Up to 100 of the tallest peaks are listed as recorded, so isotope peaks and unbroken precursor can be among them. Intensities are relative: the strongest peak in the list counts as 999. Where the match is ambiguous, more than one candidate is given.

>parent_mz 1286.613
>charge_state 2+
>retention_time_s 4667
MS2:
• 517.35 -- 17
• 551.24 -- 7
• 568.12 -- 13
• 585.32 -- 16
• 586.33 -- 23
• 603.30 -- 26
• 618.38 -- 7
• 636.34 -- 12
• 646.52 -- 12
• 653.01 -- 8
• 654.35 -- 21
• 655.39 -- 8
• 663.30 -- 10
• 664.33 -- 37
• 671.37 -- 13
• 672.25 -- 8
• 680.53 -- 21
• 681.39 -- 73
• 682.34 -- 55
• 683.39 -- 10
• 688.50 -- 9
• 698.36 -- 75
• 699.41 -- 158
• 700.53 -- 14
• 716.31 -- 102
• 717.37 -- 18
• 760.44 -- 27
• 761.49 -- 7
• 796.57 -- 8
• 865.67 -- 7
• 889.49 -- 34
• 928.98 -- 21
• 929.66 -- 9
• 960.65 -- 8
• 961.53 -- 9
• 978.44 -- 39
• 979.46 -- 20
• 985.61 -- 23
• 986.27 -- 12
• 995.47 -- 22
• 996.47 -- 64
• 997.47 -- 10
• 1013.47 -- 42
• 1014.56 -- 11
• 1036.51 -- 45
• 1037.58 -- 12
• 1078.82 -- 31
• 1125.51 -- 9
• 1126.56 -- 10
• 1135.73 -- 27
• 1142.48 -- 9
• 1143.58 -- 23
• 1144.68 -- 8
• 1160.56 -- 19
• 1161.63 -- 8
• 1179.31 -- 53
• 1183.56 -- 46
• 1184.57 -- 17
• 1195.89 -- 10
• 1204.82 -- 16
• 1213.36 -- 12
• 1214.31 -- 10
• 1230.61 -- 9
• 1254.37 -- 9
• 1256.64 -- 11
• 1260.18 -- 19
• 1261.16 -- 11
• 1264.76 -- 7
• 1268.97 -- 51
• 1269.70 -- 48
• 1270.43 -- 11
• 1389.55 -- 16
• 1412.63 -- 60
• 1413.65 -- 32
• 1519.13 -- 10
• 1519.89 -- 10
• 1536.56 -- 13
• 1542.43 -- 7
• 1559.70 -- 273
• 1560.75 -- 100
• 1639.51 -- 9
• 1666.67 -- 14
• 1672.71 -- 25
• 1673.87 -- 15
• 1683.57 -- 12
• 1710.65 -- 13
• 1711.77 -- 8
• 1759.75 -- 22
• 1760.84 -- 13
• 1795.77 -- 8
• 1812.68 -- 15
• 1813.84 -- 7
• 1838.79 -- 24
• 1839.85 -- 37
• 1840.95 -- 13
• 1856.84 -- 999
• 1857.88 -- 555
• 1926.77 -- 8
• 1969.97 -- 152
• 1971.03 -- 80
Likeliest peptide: TNSNWLPSIFNDFFENEWLAK
Reliability: very high
Modified residues: none
Molecular formula: C121H166N28O35
Bond coverage: 12 of 20
Source protein: Hsp20/alpha crystallin family protein (DW011_06320, A0A0P0FDI3)
Species: Bacteroides thetaiotaomicron
Neutral mass: 2571.211 Da
Stretches of unproven order: T1-N2, N4-W5, N11-D12, N16-K21
Identified fragments:
  586.33 b5-NH3
  603.30 b5
  698.36 b6-H2O
  699.41 b6-NH3
  700.53 b6-NH3 isotope
  716.31 b6
  717.37 b6 isotope
  760.44 y6
  761.49 y6 isotope
  889.49 y7
  928.98 y15++
  995.47 b9-H2O
  996.47 b9-NH3
  997.47 b9-NH3 isotope
  1013.47 b9
  1014.56 b9 isotope
  1036.51 y8
  1037.58 y8 isotope
  1135.73 y18++
  1143.58 b10-NH3
  1144.68 b10-NH3 isotope
  1179.31 y19++
  1183.56 y9
  1184.57 y9 isotope
  1412.63 y11
  1413.65 y11 isotope
  1559.70 y12
  1560.75 y12 isotope
  1672.71 y13
  1673.87 y13 isotope
  1759.75 y14
  1760.84 y14 isotope
  1838.79 y15-H2O
  1839.85 y15-NH3
  1840.95 y15-NH3 isotope
  1856.84 y15
  1857.88 y15 isotope
  1969.97 y16
  1971.03 y16 isotope

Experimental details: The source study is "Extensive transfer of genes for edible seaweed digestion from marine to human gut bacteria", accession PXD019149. Sample origin: Bacteroides thetaiotaomicron. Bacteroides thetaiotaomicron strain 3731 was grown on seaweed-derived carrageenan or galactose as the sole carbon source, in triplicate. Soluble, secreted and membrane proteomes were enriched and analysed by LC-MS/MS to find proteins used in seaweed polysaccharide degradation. Experimental condition: strain: 3731. Digested with trypsin. Tandem mass spectra were obtained on LTQ Orbitrap Classic by means of CID fragmentation. MS2 resolution: low (0.5 m/z tolerance).